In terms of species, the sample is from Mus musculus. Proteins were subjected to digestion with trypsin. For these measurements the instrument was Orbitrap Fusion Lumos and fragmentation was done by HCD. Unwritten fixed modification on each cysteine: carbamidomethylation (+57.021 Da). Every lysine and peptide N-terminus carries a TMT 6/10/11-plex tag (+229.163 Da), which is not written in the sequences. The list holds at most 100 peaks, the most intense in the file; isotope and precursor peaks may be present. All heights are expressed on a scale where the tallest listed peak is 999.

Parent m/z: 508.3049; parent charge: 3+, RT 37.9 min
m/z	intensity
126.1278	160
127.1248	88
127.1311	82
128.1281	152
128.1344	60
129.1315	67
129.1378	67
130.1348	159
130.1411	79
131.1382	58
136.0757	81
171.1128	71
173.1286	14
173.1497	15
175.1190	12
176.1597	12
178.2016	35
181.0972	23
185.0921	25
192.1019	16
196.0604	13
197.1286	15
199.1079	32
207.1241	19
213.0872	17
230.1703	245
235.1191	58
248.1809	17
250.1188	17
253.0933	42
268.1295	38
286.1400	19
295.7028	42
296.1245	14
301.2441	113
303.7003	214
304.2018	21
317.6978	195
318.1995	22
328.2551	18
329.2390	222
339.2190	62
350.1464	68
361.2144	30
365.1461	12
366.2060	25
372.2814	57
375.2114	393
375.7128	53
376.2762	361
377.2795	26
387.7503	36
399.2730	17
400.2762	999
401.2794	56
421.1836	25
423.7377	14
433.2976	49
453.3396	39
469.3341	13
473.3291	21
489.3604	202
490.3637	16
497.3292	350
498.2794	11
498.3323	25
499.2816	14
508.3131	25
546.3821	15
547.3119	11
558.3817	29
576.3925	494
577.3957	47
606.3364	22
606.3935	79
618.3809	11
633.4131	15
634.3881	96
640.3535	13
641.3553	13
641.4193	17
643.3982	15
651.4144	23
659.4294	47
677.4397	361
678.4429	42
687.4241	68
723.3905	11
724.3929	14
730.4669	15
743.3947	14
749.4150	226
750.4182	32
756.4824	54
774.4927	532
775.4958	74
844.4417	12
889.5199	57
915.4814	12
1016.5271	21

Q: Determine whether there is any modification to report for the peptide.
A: No, nothing to report.

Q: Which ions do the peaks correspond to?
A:
| m/z | ion |
|---|---|
| 376.28 | y1 |
| 489.36 | y2 |
| 576.39 | y3 |
| 677.44 | y4 |
| 774.49 | y5 |
| 387.75 | y5^2+ |
| 889.52 | y6 |
| 329.24 | b1 |
| 400.28 | b2 |
| 497.33 | b3 |
| 634.39 | b4 |
| 317.70 | b4^2+ |
| 749.42 | b5 |
| 375.21 | b5^2+ |
| 423.74 | b6^2+ |
| 558.38 | y3-18 |
| 659.43 | y4-18 |
| 756.48 | y5-18 |
| 366.21 | b5-18^2+ |
| 301.24 | a1 |
| 372.28 | a2 |
| 469.33 | a3 |
| 606.39 | a4 |
| 171.11 | int PT-28 |
| 181.10 | int PT-18 |
| 185.09 | int DP-28 |
| 199.11 | int PT |
| 207.12 | int PH-28 |
| 213.09 | int DP |
| 235.12 | int PH |
| 253.09 | int HD |
| 268.13 | int PTS-18 |
| 286.14 | int PTS |
| 350.15 | int PHD |
| 421.18 | int APHD |
| 230.17 | intact tag |
| 126.13 | tag reporter |
| 127.12 | tag reporter |
| 127.13 | tag reporter |
| 128.13 | tag reporter |
| 128.13 | tag reporter |
| 129.13 | tag reporter |
| 129.14 | tag reporter |
| 130.13 | tag reporter |
| 130.14 | tag reporter |
| 131.14 | tag reporter |
| 318.20 | b4^2+ 13C |
| 375.71 | b5^2+ 13C |
| 377.28 | y1 13C |
| 401.28 | b2 13C |
| 490.36 | y2 13C |
| 498.33 | b3 13C |
| 577.40 | y3 13C |
| 678.44 | y4 13C |
| 750.42 | b5 13C |
| 775.50 | y5 13C |

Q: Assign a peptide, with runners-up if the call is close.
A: VAPHDPTSLK
Confidence: 0.99